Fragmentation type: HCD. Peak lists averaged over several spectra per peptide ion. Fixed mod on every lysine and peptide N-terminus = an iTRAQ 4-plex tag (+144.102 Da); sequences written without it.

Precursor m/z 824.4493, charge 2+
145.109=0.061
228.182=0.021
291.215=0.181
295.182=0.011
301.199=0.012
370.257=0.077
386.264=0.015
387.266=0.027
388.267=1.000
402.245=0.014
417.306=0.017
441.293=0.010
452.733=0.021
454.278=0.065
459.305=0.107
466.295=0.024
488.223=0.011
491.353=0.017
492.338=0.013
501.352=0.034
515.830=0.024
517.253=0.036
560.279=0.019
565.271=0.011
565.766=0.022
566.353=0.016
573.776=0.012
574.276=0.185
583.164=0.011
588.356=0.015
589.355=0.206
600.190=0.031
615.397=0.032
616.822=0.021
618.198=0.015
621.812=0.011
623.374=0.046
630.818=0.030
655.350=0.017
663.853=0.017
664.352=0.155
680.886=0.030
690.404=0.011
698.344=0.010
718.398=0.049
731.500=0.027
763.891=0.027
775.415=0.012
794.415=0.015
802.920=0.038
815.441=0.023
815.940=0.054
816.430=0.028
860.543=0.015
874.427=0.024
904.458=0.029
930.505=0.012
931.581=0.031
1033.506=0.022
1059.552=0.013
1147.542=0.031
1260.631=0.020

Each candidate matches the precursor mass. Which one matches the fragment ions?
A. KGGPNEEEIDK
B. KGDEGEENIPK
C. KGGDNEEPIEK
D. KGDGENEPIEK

Option: B; peptide: KGDEGEENIPK. Matches (b and y ions) = 4 for A, 18 for B, 2 for C and 5 for D.

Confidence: high, 99%
What each peak is: 145.109 intact tag | 291.215 y1 | 370.257 y2-H2O | 388.267 y2 | 417.306 b1 | 452.733 b6(2+) | 501.352 y3 | 517.253 b7(2+) | 565.271 b8-H2O(2+) | 565.766 b8-NH3(2+) | 574.276 b8(2+) | 589.355 b3 | 615.397 y4 | 621.812 b9-H2O(2+) | 630.818 b9(2+) | 690.404 a4 | 718.398 b4 | 775.415 b5 | 815.441 parent-H2O(2+) | 815.940 parent-NH3(2+) | 816.430 parent-NH3(2+) 13C | 904.458 b6 | 930.505 y7 | 1033.506 b7 | 1059.552 y8 | 1147.542 b8 | 1260.631 b9